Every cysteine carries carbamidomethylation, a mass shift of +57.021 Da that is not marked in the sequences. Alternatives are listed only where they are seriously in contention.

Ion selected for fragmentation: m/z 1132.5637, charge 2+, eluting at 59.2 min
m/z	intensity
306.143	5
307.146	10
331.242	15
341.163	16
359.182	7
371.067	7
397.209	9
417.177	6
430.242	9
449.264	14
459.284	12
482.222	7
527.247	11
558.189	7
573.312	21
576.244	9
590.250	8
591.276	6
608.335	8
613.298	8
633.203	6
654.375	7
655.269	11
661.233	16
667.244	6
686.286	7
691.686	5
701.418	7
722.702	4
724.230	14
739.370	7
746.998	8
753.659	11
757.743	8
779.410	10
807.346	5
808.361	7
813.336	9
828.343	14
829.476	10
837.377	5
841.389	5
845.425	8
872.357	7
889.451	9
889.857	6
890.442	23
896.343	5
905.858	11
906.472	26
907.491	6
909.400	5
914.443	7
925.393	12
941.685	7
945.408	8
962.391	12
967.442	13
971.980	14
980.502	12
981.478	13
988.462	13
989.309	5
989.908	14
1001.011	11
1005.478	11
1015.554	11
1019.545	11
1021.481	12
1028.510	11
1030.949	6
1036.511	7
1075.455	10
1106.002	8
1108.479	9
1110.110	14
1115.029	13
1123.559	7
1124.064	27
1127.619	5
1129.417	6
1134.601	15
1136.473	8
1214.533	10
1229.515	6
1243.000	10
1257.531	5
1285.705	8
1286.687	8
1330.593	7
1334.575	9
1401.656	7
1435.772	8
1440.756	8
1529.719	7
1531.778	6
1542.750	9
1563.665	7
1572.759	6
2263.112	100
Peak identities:
| m/z | ion |
|---|---|
| 459.284 | y5 |
| 701.418 | y7 |
| 829.476 | y8 |
| 1127.619 | y11 |
| 1285.705 | y13 |
| 1572.759 | y16 |
| 306.143 | b3 |
| 591.276 | b6 |
| 807.346 | b8 |
| 1563.665 | b16 |
| 1440.756 | y15-NH3 |
| 962.391 | b10-NH3 |
| 1123.559 | precursor-H2O++ |
Assignment: AFSAVDTDGN(+0.98)GTINAQELGAALK, speculative / AFSAVDTDGNGTINAQELGAALK via the M+1 peak, speculative / AFSAVDTDGNGTIN(+0.98)AQELGAALK, speculative
Precursor neutral mass: 2263.113 Da

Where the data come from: The proteins had been digested by trypsin. Acquisition was done on Q Exactive.